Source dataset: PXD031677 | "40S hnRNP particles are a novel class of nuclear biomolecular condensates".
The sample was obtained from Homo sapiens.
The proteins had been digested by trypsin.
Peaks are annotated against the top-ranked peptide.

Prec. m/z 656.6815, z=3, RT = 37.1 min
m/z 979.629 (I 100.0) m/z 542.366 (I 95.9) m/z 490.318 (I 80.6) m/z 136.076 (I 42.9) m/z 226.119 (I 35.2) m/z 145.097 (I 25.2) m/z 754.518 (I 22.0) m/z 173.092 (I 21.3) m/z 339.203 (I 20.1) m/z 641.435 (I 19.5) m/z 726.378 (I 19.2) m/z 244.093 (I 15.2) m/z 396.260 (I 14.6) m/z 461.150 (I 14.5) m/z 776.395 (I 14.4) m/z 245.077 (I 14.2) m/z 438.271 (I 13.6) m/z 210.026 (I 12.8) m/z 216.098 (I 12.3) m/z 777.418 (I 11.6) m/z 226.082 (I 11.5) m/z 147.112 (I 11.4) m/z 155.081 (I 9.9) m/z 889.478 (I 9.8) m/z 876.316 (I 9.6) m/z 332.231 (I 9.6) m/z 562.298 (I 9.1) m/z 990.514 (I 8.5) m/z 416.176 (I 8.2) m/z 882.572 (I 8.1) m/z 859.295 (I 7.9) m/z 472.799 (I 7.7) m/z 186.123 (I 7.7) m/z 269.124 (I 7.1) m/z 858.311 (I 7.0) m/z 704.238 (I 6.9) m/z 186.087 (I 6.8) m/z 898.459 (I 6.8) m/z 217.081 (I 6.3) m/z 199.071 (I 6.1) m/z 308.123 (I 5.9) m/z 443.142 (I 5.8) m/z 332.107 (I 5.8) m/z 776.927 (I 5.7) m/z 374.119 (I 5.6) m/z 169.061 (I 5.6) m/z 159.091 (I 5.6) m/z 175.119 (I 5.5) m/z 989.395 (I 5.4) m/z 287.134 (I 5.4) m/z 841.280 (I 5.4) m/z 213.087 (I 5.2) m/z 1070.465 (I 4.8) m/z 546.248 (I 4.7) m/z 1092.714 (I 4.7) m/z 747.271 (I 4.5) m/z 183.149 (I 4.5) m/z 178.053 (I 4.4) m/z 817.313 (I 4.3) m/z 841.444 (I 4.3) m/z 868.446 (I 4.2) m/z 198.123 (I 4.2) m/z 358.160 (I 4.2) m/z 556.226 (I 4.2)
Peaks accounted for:
y(1)+	147.112
y(3)+	332.231
y(5)+	542.366
y(6)+	641.435
y(7)+	754.518
y(8)+	882.572
y(9)+	979.629
y(9)++	490.318
y(10)+	1092.714
y(14)++	776.927
y(15)++	841.444
y(16)++	898.459
b(2)+	173.092
b(3)+	287.134
b(4)+	416.176
b(7)+	747.271
b(8)+	876.316
b(9)+	989.395
y(16)-H2O++	889.478
b(2)-H2O+	155.081
b(3)-H2O+	269.124
b(8)-H2O+	858.311
b(8)-NH3+	859.295
a(2)+	145.097
internal-GK	186.123
internal-PQ-CO	198.123
internal-ES-H2O	199.071
internal-TN	216.098
internal-ES	217.081
internal-NE-H2O	226.082
internal-PQ	226.119
internal-NE	244.093
internal-ED	245.077
internal-SED	332.107
internal-IPQ	339.203
internal-DEI	358.160
internal-EDE	374.119
internal-PIGK	396.260
internal-PQLV	438.271
internal-ESED	461.150
Proposed sequence: ATNESEDEIPQLVPIGKK
Conf.: 0.99
Other candidates: -
Elemental formula: C85H142N22O31 | Error: +0.8 ppm | Matched intensity: 76% | Bond coverage: 12 of 17 | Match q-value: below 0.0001 | From protein: Ribosomal L1 domain-containing protein 1 (RSL1D1, O76021) | Neutral mass: 1967.023 Da